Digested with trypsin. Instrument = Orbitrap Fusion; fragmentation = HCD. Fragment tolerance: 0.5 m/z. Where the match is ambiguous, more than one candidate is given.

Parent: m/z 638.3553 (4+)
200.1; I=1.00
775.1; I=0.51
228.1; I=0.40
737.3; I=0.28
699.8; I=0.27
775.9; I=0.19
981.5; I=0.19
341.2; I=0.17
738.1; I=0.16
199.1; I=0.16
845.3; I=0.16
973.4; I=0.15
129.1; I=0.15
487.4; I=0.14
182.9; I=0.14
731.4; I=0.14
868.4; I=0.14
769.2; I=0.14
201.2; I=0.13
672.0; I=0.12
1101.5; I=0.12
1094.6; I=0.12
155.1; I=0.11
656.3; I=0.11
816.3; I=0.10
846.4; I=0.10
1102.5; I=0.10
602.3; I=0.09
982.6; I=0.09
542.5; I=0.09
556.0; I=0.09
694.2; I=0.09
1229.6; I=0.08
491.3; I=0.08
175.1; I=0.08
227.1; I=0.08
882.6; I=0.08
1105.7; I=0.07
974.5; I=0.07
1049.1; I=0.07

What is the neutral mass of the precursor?
Multiplying (m/z − 1.00728) by 4 gives a neutral mass of 2549.392 Da.

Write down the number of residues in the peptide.
Residues: 21.

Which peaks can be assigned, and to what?
175.1  y1+
200.1  a2+
228.1  b2+
341.2  b3+
487.4  y4+
491.3  b8++
602.3  y5+
672.0  y11++
699.8  y17+++
731.4  y6+
769.2  b19+++ or y19-H2O+++
775.1  y19+++
845.3  y7+
846.4  y7+ isotope
868.4  b7+
973.4  y8+
974.5  y8+ isotope
981.5  b8+
982.6  b8+ isotope
1049.1  y17++
1101.5  y9+
1102.5  y9+ isotope
1105.7  y18++
1229.6  y10+

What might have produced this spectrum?
NIILEERIQVLQQQNEDLKAR - 0.99

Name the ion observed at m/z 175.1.
m/z 175.1 is y1+: the last residue (R), charge 1+.